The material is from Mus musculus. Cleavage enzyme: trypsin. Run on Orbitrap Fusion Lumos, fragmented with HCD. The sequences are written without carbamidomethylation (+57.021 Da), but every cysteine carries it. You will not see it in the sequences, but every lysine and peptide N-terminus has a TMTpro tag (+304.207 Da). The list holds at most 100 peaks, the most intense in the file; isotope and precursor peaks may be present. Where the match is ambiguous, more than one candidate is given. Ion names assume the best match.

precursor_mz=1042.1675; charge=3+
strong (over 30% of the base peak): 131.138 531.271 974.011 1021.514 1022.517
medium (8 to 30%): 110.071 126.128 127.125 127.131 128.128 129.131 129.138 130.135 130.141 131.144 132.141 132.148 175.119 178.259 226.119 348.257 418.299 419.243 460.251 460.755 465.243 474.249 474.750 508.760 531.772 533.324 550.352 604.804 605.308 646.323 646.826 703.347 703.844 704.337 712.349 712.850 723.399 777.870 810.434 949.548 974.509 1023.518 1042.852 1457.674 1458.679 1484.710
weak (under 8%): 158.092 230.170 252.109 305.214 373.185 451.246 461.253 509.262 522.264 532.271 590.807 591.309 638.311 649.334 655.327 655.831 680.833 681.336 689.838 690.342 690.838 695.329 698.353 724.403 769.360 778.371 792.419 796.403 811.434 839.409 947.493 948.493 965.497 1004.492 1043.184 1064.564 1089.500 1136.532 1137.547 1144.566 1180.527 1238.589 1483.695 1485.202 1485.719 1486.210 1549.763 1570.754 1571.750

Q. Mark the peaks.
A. [(175.12, "y1+"), (419.24, "y3+"), (649.33, "y5+"), (796.40, "y6+"), (1021.51, "y8+"), (1136.53, "y9+"), (1457.67, "y12+"), (1570.75, "y13+"), (1089.50, "y18++"), (418.30, "b1+"), (533.32, "b2+"), (723.40, "b3+"), (810.43, "b4+"), (947.49, "b5+"), (474.25, "b5++"), (531.27, "b6++"), (604.80, "b7++"), (655.33, "b8++"), (712.35, "b9++"), (777.87, "b10++"), (1238.59, "b18++"), (158.09, "y1-NH3+"), (1004.49, "y8-NH3+"), (792.42, "b4-H2O+"), (465.24, "b5-H2O++"), (522.26, "b6-H2O++"), (646.32, "b8-H2O++"), (703.35, "b9-H2O++"), (769.36, "b10-NH3++"), (226.12, "int PQ"), (252.11, "int HN"), (373.19, "int PQF"), (110.07, "immonium H"), (305.21, "intact tag"), (126.13, "reporter"), (127.13, "reporter"), (127.13, "reporter"), (128.13, "reporter"), (129.13, "reporter"), (129.14, "reporter"), (130.14, "reporter"), (130.14, "reporter"), (131.14, "reporter"), (131.14, "reporter"), (132.14, "reporter"), (132.15, "reporter"), (474.75, "b5++ isotope"), (531.77, "b6++ isotope"), (532.27, "b6++ 2nd isotope"), (605.31, "b7++ isotope"), (646.83, "b8-H2O++ isotope"), (655.83, "b8++ isotope"), (703.84, "b9-H2O++ isotope"), (712.85, "b9++ isotope"), (724.40, "b3+ isotope"), (778.37, "b10++ isotope"), (811.43, "b4+ isotope"), (948.49, "b5+ isotope"), (1022.52, "y8+ isotope"), (1023.52, "y8+ 2nd isotope"), (1458.68, "y12+ isotope"), (1571.75, "y13+ isotope")]

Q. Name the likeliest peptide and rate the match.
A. LDW(kyn)SHNFTNMLGYTDPQFTELMR (90%)

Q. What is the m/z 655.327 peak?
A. What appears at m/z 655.327 is b8++, namely the first 8 residues (LDWSHNFT), charge 2+.

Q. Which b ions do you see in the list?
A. b1, b2, b3, b4, b5, b6, b7, b8, b9, b10 and b18.